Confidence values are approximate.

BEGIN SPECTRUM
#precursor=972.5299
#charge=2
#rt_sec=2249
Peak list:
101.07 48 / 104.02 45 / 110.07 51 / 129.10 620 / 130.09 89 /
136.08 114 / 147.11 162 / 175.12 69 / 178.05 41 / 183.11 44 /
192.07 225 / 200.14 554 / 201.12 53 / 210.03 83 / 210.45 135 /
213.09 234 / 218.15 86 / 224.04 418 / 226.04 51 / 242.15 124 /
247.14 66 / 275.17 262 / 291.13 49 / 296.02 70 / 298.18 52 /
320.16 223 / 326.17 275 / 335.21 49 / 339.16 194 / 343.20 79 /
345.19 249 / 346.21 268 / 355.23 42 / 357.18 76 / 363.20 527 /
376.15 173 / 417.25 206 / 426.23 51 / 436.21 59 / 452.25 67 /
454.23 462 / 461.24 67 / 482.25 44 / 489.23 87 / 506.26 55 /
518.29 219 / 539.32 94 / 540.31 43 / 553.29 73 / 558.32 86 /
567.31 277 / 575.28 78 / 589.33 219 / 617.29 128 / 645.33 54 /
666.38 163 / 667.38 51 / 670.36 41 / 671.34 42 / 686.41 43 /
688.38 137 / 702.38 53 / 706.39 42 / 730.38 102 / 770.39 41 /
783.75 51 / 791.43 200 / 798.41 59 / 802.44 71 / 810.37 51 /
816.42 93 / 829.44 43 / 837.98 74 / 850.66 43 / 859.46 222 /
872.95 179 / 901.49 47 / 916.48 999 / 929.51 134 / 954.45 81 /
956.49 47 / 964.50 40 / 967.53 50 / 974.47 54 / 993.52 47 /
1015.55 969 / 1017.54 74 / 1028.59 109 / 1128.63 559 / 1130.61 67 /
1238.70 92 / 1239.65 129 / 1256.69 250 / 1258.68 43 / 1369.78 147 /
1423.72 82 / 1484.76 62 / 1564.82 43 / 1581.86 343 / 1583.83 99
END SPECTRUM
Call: AKYPDLQIVGGNVATAAGAK - secure
Molecular formula: C86H142N24O27
Monoisotopic mass: 1943.0476 Da
Precursor error: -1.2 ppm
Backbone bonds with an ion: 16 of 19
Stretches of unproven order: A1-K2, P4-D5, N12-V13
Labelled peaks: {"101.07": "imm Q", "129.10": "y1-H2O", "130.09": "y1-NH3", "136.08": "imm Y", "147.11": "y1", "183.11": "b2-NH3", "200.14": "b2", "201.12": "y2-NH3", "213.09": "int(PD)", "218.15": "y2", "242.15": "int(LQ)", "275.17": "y3", "326.17": "int(PDL)", "335.21": "a3", "343.20": "int(VATA)", "345.19": "b3-H2O", "346.21": "y4", "355.23": "int(LQI)", "357.18": "int(DLQ)", "363.20": "b3", "376.15": "int(YPD)", "417.25": "y5", "454.23": "int(PDLQ)", "489.23": "int(YPDL)", "518.29": "y6", "567.31": "int(PDLQI)", "575.28": "b5", "589.33": "y7", "666.38": "int(PDLQIV)", "670.36": "b6-H2O", "671.34": "b6-NH3", "791.43": "y17 2+", "798.41": "b7-H2O", "802.44": "y9", "816.42": "b7", "859.46": "y10", "872.95": "y18 2+", "916.48": "y11", "929.51": "b8", "1015.55": "y12", "1128.63": "y13", "1239.65": "b12-NH3", "1256.69": "y14", "1369.78": "y15", "1564.82": "y17-NH3", "1581.86": "y17"}

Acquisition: The proteins were cleaved with trypsin. Measured on Q Exactive HF.